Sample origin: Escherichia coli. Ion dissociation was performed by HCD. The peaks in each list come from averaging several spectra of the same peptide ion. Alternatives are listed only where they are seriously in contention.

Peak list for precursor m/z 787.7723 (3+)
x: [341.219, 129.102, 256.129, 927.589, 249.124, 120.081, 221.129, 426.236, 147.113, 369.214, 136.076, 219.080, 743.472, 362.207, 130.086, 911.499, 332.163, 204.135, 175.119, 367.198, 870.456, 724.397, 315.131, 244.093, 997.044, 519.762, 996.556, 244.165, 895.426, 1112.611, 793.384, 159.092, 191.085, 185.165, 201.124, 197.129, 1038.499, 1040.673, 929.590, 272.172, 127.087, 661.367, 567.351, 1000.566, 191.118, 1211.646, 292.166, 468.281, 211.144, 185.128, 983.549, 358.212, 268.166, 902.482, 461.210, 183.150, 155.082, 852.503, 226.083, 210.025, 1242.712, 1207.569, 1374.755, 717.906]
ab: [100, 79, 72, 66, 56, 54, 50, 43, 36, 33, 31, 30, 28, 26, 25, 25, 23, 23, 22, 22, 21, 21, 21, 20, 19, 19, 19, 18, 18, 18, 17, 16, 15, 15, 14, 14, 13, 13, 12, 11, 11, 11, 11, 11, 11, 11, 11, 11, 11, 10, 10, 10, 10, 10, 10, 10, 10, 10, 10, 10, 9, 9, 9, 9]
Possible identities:
1. INLGIGVY[Nitrosyl]KDETGKTPVLTSVK | 0.60
Peak annotations: 129.102 [y1-H2O] | 130.086 [y1-NH3] | 136.076 [imm(Y)] | 147.113 [y1] | 341.219 [b3] | 743.472 [y7] | 1242.712 [y12-NH3] | 1374.755 [y13]